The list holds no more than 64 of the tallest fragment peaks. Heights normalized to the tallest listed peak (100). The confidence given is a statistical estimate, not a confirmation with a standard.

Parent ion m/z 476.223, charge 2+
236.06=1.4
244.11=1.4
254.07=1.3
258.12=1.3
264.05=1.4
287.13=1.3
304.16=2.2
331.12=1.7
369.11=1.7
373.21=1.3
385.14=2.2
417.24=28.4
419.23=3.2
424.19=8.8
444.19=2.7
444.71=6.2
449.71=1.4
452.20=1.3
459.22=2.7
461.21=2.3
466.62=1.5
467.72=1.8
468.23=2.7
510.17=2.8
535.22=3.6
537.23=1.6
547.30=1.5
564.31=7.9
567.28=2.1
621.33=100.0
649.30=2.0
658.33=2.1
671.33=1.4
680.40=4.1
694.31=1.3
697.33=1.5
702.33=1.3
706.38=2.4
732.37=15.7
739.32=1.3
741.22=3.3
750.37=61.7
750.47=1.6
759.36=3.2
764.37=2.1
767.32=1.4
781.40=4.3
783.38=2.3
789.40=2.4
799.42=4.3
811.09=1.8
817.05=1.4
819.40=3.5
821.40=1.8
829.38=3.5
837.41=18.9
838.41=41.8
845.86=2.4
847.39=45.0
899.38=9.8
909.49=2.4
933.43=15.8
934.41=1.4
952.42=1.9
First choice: NSEGFLER, 0.99
Mods: none | Monoisotopic mass: 950.4458 Da | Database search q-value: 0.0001 | Source protein: Tail specific protease domain-containing protein (PDIGIT_LOCUS6652, A0A9W4XIW2) | Residues: 220-227 | Species: Periconia digitata | Measured neutral mass: 950.431 Da
Assignments: [(304.16, "y2+"), (417.24, "y3+"), (564.31, "y4+"), (621.33, "y5+"), (750.37, "y6+"), (837.41, "y7+"), (331.12, "b3+"), (535.22, "b5+"), (287.13, "y2-NH3+"), (732.37, "y6-H2O+"), (819.40, "y7-H2O+"), (467.72, "prec-NH3++")]

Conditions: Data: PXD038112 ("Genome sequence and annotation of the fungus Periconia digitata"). Organism: Periconia digitata. Recorded for this sample: strain: Y3 (CNCM I-4278); material: mycelium. Digestion protease: trypsin. Note that the instrument was timsTOF Pro.